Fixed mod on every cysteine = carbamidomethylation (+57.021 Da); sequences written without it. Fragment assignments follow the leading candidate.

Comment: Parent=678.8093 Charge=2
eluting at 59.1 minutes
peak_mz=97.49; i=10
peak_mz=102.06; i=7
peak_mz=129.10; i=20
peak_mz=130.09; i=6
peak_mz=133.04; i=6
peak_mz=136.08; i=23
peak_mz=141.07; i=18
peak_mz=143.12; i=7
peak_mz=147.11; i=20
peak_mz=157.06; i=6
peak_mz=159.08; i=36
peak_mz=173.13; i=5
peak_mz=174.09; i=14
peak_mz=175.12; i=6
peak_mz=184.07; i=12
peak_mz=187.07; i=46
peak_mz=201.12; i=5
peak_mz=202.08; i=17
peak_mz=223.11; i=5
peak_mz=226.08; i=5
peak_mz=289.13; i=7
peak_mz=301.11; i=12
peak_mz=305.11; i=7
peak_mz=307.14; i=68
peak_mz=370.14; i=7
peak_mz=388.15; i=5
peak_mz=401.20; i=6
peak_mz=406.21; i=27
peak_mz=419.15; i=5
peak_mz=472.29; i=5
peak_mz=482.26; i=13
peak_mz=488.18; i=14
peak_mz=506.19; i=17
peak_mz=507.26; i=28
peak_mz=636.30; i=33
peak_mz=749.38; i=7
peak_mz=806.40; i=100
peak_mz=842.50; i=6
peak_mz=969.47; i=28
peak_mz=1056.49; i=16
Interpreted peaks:
mz,ion
147.11,y1
307.14,y2
406.21,y3
507.26,y4
636.30,y5
749.38,y6
806.40,y7
969.47,y8
1056.49,y9
187.07,b2
301.11,b3
388.15,b4
129.10,y1-H2O
130.09,y1-NH3
289.13,y2-H2O
370.14,b4-H2O
159.08,a2
173.13,internal TV-CO
174.09,internal NS-CO
184.07,internal NS-H2O
201.12,internal TV
202.08,internal NS
401.20,internal GLET
102.06,imm. E
133.04,imm. C(cam)
136.08,imm. Y
Candidate peptides:
1. GENSYGLETVCK 0.99
PTMs: only the fixed ones
Formula: C56H89N15O22S
Calculated monoisotopic mass: 1355.6027 Da
Bond coverage: 10 of 11
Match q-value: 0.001
Residues whose order the peaks leave open: G1-E2

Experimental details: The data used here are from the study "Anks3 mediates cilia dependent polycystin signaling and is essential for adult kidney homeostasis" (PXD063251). The analysed material came from Mus musculus. Sample details: strain: Pkd1 flox/flox; Pax8rtTA; TetOCre; material: primary kidney cell culture; extract: anti-Anks3 immunoprecipitate, 75 kDa gel band. The peptides come from proteins digested with trypsin. The experiment used Q Exactive Plus as its mass spectrometer.